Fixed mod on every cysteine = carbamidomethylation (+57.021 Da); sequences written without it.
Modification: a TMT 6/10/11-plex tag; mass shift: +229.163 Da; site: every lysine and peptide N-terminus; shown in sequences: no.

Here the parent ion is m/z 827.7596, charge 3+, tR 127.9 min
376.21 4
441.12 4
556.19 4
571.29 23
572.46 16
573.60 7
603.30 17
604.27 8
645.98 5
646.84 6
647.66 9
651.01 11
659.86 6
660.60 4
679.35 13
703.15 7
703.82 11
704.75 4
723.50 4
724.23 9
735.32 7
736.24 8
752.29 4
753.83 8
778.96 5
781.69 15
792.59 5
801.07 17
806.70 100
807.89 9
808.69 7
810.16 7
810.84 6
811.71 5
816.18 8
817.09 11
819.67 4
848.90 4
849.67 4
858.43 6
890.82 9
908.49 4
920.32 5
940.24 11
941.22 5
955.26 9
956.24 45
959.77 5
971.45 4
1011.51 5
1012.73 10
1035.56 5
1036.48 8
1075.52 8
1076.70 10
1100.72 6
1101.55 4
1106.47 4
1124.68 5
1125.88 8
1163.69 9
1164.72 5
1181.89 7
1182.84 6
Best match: IFNMLYIGHQDAM(ox)VPAYPR
Est. probability: 99%
Mods: oxidation on M13
Formula: C111[13C]4H174N27[15N]O29S2
Calculated monoisotopic mass: 2480.2547 Da
Mass error: +0.9 ppm
Backbone bonds with an ion: 9 of 18
Taxon: Paratrimastix pyriformis
Assignments:
376.21 4 unknown
441.12 4 unknown
556.19 4 unknown
571.29 23 unknown
572.46 16 unknown
573.60 7 unknown
603.30 17 y5
604.27 8 unknown
645.98 5 unknown
646.84 6 unknown
647.66 9 unknown
651.01 11 y11++ or b9-H2O++
659.86 6 b9++
660.60 4 unknown
679.35 13 y12++
703.15 7 unknown
703.82 11 unknown
704.75 4 unknown
723.50 4 unknown
724.23 9 b10++
735.32 7 b4
736.24 8 y13++
752.29 4 unknown
753.83 8 unknown
778.96 5 unknown
781.69 15 b11++
792.59 5 unknown
801.07 17 unknown
806.70 100 unknown
807.89 9 unknown
808.69 7 unknown
810.16 7 unknown
810.84 6 unknown
811.71 5 unknown
816.18 8 unknown
817.09 11 b12++
819.67 4 unknown
848.90 4 unknown
849.67 4 unknown
858.43 6 unknown
890.82 9 b13++
908.49 4 unknown
920.32 5 y8
940.24 11 b14++
941.22 5 unknown
955.26 9 unknown
956.24 45 unknown
959.77 5 unknown
971.45 4 unknown
1011.51 5 b6
1012.73 10 unknown
1035.56 5 y9
1036.48 8 unknown
1075.52 8 unknown
1076.70 10 unknown
1100.72 6 unknown
1101.55 4 unknown
1106.47 4 unknown
1124.68 5 b7
1125.88 8 unknown
1163.69 9 y10 or b8-H2O
1164.72 5 unknown
1181.89 7 unknown
1182.84 6 unknown

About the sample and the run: Taxonomy: Paratrimastix pyriformis. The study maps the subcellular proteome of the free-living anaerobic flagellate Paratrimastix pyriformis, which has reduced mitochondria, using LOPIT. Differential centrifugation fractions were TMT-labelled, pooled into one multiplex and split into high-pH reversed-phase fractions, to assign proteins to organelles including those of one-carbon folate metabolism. Conditions of this sample: material: cells; tmt channels: differential centrifugation subcellular fractions (LOPIT). The digesting enzyme was trypsin. The instrument was Orbitrap Fusion, and the fragmentation method was CID. Low-resolution MS/MS; allow 0.5 m/z on fragment masses.